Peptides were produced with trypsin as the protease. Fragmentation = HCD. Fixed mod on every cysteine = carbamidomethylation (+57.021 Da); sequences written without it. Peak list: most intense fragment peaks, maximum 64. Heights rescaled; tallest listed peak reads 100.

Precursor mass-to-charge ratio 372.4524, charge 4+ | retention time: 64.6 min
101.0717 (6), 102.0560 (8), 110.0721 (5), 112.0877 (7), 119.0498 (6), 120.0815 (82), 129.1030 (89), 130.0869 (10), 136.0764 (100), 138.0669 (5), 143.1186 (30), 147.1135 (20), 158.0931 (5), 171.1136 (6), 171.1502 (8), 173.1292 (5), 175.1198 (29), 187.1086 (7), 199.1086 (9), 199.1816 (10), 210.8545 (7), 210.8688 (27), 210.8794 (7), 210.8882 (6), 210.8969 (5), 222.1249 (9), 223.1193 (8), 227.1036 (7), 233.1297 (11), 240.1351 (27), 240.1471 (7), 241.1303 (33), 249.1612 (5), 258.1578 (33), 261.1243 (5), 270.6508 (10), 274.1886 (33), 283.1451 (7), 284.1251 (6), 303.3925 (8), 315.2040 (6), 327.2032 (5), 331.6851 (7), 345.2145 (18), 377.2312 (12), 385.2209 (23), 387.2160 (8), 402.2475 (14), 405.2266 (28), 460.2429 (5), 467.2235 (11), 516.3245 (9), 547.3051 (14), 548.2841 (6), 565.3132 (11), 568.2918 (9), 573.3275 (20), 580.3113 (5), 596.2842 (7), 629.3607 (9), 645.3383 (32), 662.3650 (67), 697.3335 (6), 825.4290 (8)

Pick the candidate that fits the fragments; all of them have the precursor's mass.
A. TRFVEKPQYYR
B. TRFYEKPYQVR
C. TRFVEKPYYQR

B
Matched b and y ions by option: 3 for A, 11 for B and 3 for C.

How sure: 0.99
Matched peaks: immonium Q (101.0717); immonium E (102.0560); immonium R-17 (112.0877); immonium F (120.0815); immonium Y (136.0764); y1-17 (158.0931); y1 (175.1198); internal PY-28 (233.1297); b2-18 (240.1471); b2-17 (241.1303); b2 (258.1578); internal PY (261.1243); y2 (274.1886); y5^2+ (331.6851); a3 (377.2312); y3-17 (385.2209); b3-18 (387.2160); y3 (402.2475); b3 (405.2266); y4-18 (547.3051); y4-17 (548.2841); y4 (565.3132); b4 (568.2918); internal RFYE (596.2842); y5-17 (645.3383); y5 (662.3650); b5 (697.3335); b6 (825.4290)